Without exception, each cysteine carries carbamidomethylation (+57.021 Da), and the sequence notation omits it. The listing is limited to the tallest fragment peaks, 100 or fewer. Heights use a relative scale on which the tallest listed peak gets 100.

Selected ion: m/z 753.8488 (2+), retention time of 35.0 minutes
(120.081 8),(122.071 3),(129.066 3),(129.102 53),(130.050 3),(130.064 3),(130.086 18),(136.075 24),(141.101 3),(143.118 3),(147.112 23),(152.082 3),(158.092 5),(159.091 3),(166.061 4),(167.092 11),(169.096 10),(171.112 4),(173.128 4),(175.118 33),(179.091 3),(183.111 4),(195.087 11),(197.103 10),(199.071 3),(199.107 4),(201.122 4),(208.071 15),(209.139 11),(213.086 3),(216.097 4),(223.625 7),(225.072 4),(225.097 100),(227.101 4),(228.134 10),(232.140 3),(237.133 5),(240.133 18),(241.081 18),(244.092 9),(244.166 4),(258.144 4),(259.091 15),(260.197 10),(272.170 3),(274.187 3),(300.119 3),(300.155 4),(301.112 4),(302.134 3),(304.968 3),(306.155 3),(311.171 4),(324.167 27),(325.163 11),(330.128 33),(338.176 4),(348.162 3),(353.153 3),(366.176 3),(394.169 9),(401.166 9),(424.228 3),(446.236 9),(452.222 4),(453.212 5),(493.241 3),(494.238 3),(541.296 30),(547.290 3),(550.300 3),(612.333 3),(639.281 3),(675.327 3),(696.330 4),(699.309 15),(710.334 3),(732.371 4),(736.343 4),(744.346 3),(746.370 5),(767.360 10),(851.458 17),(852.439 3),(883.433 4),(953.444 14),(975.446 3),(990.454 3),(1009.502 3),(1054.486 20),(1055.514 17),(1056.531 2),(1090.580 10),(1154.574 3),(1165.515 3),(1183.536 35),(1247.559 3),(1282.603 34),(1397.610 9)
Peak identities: y(1) = 175.118, y(5) = 696.330, y(6) = 767.360, y(7) = 953.444, y(8) = 1054.486, y(9) = 1183.536, y(10) = 1282.603, y(11) 2+ = 710.334, b(2) = 225.097, b(3) = 324.167, b(4) = 453.212, y(1)-NH3 = 158.092, y(9)-H2O = 1165.515, b(3)-H2O = 306.155, a(2) = 197.103, internal HVE = 366.176, immonium Y = 136.075, immonium W = 159.091
Peptide: SHVETWAQETYR
How sure: secure
Modified residues: none
Calculated mass: 1505.6899 Da
Source protein: Break repair meiotic recombinase recruitment factor 1 (Brme1, Q6DIA7)
Position in protein: 529-540

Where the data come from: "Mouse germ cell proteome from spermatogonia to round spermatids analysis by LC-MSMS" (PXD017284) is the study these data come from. The biological material was derived from Mus musculus. Experimental condition: material: male germ cells; fraction: fraction 1. For digestion, trypsin was used. MS2 spectra: HCD, acquired on Q Exactive HF.